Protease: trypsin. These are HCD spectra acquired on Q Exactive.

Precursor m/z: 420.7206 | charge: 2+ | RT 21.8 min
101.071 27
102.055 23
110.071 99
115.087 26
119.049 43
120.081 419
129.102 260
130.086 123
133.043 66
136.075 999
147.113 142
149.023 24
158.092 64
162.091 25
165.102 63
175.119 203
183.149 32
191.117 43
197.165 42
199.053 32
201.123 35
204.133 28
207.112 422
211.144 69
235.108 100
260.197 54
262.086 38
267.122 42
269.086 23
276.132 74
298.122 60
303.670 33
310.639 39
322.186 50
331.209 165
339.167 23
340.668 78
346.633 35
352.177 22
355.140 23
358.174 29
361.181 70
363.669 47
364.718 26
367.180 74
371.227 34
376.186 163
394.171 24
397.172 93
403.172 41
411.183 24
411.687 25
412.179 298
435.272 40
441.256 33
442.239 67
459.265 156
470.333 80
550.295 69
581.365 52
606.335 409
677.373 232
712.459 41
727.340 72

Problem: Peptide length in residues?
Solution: Length: 7 residues.

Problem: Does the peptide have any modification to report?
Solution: Modifications to report: none.

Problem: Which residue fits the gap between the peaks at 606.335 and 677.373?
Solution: A residue mass of 71.037, that of alanine (A), matches the observed gap of 71.038.

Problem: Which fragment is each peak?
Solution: 175.119 y1 +R | 331.209 y3 +GV | 459.265 y4 +Q | 606.335 y5 +F | 303.670 y5++ | 677.373 y6 +A | 235.108 b2 +YA | 158.092 y1-NH3 | 441.256 y4-H2O | 442.239 y4-NH3 | 207.112 a2 | 276.132 int FQ | 101.071 imm. Q | 120.081 imm. F | 136.075 imm. Y

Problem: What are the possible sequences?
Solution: YAFQGVR [0.95]